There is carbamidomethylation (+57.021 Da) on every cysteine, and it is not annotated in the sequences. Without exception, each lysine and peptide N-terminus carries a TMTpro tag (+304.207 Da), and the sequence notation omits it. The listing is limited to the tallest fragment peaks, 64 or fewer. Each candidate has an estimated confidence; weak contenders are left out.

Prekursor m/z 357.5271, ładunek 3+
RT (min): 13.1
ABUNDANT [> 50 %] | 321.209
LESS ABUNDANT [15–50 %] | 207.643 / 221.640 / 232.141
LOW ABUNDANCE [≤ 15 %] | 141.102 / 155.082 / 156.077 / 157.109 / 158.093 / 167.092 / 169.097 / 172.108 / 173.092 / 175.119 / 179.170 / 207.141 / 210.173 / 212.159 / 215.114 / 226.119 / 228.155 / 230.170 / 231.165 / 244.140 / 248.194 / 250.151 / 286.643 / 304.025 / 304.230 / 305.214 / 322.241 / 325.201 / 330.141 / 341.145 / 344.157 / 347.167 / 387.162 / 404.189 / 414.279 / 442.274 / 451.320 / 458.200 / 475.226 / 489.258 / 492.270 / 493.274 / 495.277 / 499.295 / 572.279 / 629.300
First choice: HGADPNR, medium, 70% / HGAPDNR, very low, 5% / other, very low, 25%
Observed mass: 1069.559 Da
Marked peaks, assuming the first: 157.109: y1-H2O, 158.093: y1-NH3, 175.119: y1, 221.640: b1++, 250.151: b2++, 286.643: y5++, 305.214: cleaved tag, 414.279: a1, 442.274: b1, 499.295: b2, 572.279: y5, 629.300: y6

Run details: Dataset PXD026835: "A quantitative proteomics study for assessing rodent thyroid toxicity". The sample originates from Rattus norvegicus. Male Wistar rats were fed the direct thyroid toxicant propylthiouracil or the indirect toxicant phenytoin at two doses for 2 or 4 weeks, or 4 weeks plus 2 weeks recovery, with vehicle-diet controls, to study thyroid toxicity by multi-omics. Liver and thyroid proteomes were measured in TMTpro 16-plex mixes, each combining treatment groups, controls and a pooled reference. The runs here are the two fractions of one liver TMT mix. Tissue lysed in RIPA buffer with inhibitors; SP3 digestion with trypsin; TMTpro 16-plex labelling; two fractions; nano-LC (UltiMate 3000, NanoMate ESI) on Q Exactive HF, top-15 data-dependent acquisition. Recorded for this sample: strain: Wistar (RjHan:WI), male; material: liver; fraction: 2. Digestion enzyme: trypsin. Acquired on Q Exactive HF with HCD.